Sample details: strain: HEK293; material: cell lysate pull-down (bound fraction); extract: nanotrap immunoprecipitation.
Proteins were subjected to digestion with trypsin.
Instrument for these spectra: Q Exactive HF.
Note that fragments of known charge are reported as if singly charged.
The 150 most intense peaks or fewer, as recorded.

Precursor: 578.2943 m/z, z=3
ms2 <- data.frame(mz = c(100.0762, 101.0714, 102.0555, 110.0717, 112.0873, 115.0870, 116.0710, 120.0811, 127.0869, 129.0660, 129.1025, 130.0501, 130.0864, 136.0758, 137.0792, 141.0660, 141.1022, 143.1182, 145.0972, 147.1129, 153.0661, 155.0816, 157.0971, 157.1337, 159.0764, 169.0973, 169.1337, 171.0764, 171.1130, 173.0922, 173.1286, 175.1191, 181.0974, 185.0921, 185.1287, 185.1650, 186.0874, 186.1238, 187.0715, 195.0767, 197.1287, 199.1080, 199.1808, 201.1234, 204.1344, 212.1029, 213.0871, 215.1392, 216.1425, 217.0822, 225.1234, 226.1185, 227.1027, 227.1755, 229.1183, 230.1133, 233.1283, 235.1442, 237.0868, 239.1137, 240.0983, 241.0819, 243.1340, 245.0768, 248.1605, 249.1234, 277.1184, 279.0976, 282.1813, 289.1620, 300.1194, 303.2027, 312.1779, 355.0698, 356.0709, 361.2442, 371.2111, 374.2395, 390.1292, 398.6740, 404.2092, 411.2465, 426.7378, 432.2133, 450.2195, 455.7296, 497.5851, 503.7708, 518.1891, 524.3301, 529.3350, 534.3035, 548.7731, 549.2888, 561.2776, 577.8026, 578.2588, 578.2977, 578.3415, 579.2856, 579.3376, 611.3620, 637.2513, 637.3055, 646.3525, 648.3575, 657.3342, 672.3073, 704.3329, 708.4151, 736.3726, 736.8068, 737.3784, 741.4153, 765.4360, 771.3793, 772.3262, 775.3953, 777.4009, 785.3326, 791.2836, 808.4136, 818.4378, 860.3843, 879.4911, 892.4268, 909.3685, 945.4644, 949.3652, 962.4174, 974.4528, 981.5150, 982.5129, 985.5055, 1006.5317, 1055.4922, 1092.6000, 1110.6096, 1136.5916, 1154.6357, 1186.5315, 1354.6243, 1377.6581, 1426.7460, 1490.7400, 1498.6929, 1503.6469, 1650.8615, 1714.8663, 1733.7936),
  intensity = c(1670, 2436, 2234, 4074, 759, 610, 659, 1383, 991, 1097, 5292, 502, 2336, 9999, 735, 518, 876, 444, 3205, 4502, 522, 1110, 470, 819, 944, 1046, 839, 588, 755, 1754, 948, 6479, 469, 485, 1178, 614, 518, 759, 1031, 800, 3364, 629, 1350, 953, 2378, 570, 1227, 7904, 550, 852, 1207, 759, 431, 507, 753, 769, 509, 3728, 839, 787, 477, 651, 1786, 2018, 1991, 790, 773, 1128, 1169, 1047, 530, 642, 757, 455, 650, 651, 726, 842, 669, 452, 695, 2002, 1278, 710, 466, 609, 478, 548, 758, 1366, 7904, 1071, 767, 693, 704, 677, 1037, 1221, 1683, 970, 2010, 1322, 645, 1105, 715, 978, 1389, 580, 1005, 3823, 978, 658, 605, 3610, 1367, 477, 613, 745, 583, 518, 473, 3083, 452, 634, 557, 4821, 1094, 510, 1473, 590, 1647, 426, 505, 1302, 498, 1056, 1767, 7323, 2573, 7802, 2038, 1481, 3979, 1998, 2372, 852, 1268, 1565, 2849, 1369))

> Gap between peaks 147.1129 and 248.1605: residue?
The gap is 101.0476, which matches threonine (T), residue mass 101.0477.

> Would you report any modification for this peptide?
Yes. Reportable: oxidation on M5.

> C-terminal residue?
That is lysine (K).

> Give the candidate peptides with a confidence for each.
1. ELLSM[Oxidation]HHQPDPALTK, confident

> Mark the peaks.
Q immonium (101.0714), a1 (102.0555), H immonium (110.0717), y2-NH3^2+ (116.0710), y1-H2O (129.1025), y1-NH3 (130.0864), y1 (147.1129), a2 (215.1392), a2 iso1 (216.1425), b2-H2O (225.1234), b2 (243.1340), y2 (248.1605), int. PAL (282.1813), y3 (361.2442), y7^2+ (371.2111), y13^3+ (497.5851), y9^2+ (503.7708), y5 (529.3350), precursor^3+ (578.2977), y11-NH3^2+ (637.3055), y7 (741.4153), b8-H2O (974.4528), y9 (1006.5317), b10-H2O (1186.5315), b12-H2O (1354.6243), y12 (1377.6581), y13-CH4SO (1426.7460), y13 (1490.7400)